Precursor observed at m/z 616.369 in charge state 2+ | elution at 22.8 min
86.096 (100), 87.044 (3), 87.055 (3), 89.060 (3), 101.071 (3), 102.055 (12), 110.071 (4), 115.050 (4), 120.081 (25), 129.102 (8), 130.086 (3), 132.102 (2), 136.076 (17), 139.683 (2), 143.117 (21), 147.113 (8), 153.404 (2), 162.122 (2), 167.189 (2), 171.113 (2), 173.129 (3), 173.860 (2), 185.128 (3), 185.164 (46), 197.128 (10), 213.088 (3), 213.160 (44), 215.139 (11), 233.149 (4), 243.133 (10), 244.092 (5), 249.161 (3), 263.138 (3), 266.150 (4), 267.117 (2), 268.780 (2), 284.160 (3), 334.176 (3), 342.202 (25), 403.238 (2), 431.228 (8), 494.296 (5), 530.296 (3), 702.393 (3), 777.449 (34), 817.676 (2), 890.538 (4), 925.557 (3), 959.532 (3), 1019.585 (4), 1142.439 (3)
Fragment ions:
- L/I immonium, 86.096
- E immonium, 102.055
- F immonium, 120.081
- y1-H2O+, 129.102
- y1-NH3+, 130.086
- y1+, 147.113
- a2+, 185.164
- b2+, 213.160
- internal LE-CO, 215.139
- internal LE, 243.133
- internal PSV-H2O, 266.150
- internal PSV, 284.160
- internal SVF, 334.176
- b3+, 342.202
- internal PSVF, 431.228
- y4+, 494.296
- internal PSVFV, 530.296
- y7+, 777.449
- y8+, 890.538
- y9+, 1019.585
Suggested sequence: VLEIPSVFVTK
Assignment confidence: 99%
Alternative assignments: n/a
Modifications: none; Chemical formula: C59H98N12O16; Intensity explained: 74%; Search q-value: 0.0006; Order taken from the database: V1-L2, P5-V7, F8-T10

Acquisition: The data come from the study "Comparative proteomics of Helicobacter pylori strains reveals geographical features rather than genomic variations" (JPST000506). Experimental condition: organism: Helicobacter pylori. The proteins underwent trypsin digestion.